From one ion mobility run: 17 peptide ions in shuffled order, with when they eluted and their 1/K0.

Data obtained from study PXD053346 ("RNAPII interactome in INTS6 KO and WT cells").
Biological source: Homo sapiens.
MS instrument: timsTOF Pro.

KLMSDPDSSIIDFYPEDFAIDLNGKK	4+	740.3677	38.4	0.950
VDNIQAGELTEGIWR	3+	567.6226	32.2	0.822
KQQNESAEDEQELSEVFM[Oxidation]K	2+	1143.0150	24.3	1.175
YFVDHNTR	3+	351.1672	9.3	0.694
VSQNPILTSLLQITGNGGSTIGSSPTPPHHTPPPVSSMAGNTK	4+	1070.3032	40.1	1.120
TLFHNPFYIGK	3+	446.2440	29.6	0.779
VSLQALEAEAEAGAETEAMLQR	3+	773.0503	41.1	1.023
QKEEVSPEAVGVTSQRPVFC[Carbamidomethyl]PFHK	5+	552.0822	22.5	0.843
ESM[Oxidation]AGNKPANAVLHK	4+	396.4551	7.5	0.718
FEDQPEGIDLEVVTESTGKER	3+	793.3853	29.1	0.992
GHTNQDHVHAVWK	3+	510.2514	8.1	0.762
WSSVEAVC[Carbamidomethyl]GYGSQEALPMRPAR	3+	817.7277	26.2	1.002
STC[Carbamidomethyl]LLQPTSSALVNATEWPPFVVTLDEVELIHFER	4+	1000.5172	42.9	1.165
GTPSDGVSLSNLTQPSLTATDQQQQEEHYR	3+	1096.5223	26.7	1.049
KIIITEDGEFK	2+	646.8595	18.9	0.943
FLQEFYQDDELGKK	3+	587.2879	25.3	0.808
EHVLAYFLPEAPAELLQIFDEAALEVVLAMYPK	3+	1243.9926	43.2	1.181